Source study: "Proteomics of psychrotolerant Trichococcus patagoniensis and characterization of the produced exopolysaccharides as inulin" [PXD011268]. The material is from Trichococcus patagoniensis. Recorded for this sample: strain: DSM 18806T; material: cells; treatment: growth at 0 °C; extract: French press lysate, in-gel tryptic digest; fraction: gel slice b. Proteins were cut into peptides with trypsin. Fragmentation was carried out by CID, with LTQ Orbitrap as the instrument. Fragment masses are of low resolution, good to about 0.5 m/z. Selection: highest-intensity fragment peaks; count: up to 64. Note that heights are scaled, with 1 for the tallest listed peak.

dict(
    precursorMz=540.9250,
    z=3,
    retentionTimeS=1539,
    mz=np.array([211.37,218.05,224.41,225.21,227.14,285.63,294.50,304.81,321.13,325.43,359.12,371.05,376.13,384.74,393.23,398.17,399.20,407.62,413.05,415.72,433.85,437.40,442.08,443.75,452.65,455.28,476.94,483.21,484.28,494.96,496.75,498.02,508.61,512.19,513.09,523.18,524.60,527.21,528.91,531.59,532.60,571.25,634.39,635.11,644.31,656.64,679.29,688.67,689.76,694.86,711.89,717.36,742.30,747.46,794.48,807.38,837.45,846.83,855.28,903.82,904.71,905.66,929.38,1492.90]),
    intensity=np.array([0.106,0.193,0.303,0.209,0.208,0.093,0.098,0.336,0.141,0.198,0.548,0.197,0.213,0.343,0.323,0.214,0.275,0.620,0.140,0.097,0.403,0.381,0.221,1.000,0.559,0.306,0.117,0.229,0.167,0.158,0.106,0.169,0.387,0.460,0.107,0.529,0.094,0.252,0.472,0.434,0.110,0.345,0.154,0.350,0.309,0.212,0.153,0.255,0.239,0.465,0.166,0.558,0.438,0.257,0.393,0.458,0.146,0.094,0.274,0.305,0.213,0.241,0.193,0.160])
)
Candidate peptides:
* YSHSEIPDSPDFVK - fairly high
Mods: none
Formula: C73H105N17O25
Mass error: +4.0 ppm
Share of listed intensity explained: 20%
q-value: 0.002
Protein match: Acetolactate synthase (C8U37_10844, A0A2T5IKX7)
Neutral mass: 1619.753 Da
Order taken from the database: Y1-I6, S9-D11, V13-K14
Explained peaks:
359.12 b(6)²⁺
393.23 y(3)
407.62 b(7)²⁺
452.65 y(8)²⁺
679.29 b(12)-H2O²⁺
688.67 b(12)²⁺
717.36 b(6)
807.38 y(7)
929.38 b(8)